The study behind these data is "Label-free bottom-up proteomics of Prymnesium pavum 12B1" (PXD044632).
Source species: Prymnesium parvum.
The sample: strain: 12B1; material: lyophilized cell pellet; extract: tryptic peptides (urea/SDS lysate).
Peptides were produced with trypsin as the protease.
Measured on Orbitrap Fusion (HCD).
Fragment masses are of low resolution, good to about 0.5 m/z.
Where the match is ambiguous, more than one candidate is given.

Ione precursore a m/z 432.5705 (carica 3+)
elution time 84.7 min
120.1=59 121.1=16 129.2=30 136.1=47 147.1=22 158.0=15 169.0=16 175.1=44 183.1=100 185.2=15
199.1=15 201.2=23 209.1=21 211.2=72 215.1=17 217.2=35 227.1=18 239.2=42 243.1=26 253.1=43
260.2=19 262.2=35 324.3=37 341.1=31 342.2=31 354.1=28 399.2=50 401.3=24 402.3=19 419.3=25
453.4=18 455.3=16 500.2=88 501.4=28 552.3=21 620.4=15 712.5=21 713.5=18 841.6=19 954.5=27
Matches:
  MPLLEVITHDK: confident, 99%
Modifications: none; Chemical formula: C58H98N14O17S; Mass error: -4.5 ppm; Matched intensity: 31%; Cleavages seen: 7 of 10; Taxon: Prymnesium parvum; Observed mass: 1294.690 Da; Residues whose order the peaks leave open: M1-L3, V6-I7
Fragment annotation: 500.2 y4; 399.2 y3; 262.2 y2; 342.2 b3 or b6++; 129.2 y1-H2O; 501.4 y4 13C; 954.5 y8; 201.2 a2; 147.1 y1; 712.5 y6; 841.6 y7; 455.3 b4